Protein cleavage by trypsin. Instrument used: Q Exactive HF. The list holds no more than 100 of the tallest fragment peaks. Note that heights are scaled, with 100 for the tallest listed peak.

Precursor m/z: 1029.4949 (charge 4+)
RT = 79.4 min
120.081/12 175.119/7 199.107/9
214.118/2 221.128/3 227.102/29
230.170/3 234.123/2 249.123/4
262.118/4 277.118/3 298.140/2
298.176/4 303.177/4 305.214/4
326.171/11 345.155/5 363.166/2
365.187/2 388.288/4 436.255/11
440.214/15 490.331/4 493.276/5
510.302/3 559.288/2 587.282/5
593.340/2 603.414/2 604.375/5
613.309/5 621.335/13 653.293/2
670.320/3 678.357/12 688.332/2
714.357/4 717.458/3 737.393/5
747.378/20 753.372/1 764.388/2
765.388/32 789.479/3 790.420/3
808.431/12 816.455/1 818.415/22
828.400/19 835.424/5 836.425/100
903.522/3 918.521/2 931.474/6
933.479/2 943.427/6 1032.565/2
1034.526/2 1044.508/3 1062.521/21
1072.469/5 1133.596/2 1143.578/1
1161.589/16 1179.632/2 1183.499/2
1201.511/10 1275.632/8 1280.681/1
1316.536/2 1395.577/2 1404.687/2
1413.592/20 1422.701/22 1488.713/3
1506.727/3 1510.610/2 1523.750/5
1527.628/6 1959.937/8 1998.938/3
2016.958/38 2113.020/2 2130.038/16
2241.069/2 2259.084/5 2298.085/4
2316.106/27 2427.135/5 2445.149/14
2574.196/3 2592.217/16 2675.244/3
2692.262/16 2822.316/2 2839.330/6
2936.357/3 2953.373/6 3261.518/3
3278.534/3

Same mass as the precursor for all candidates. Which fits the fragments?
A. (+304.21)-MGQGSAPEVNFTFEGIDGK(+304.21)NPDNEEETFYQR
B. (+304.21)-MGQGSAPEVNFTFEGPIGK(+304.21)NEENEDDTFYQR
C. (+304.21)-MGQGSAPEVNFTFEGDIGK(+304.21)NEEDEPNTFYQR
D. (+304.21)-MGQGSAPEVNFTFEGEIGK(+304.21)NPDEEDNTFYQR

(+304.21)-MGQGSAPEVNFTFEGEIGK(+304.21)NPDEEDNTFYQR (D). Series b and y, matched ions: 20 for A, 21 for B, 21 for C and 30 for D.

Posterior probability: 99%
Assignments: immonium F at 120.081, y1 at 175.119, internal-PE-CO at 199.107, internal-VN at 214.118, internal-FT-CO at 221.128, internal-PE at 227.102, internal-NF-CO at 234.123, internal-FT at 249.123, internal-NF at 262.118, internal-FE at 277.118, internal-APE at 298.140, y2 at 303.177, tag ion at 305.214, internal-PEV at 326.171, internal-NFT-H2O at 345.155, internal-NFT at 363.166, b1 at 436.255, internal-PEVN at 440.214, internal-GK(+304.21) at 490.331, b2 at 493.276, internal-PEVNF at 587.282, a3 at 593.340, internal-IGK(+304.21) at 603.414, internal-GK(+304.21)N at 604.375, y4 at 613.309, b3 at 621.335, b4 at 678.357, internal-PEVNFT at 688.332, y5 at 714.357, internal-IGK(+304.21)N at 717.458, a5 at 737.393, b5-H2O at 747.378, b5 at 765.388, a6 at 808.431, b6-H2O at 818.415, y6 at 828.400, b6 at 836.425, b7 at 933.479, y7 at 943.427, a8 at 1034.526, b8-H2O at 1044.508, b8 at 1062.521, y8 at 1072.469, a9 at 1133.596, b9-H2O at 1143.578, b9 at 1161.589, y9-H2O at 1183.499, y9 at 1201.511, b10 at 1275.632, y10 at 1316.536, y11-H2O at 1395.577, b11-H2O at 1404.687, y11 at 1413.592, b11 at 1422.701, b12-NH3 at 1506.727, y12-NH3 at 1510.610, b12 at 1523.750, y12 at 1527.628, y13 at 1959.937, y14-H2O at 1998.938, y14 at 2016.958, y15-NH3 at 2113.020, y15 at 2130.038, y16-H2O at 2241.069, y16 at 2259.084, y17-H2O at 2298.085, y17 at 2316.106, y18-H2O at 2427.135, y18 at 2445.149, y19-H2O at 2574.196, y19 at 2592.217, y20-H2O at 2675.244, y21-H2O at 2822.316, y22-H2O at 2936.357, y25-H2O at 3261.518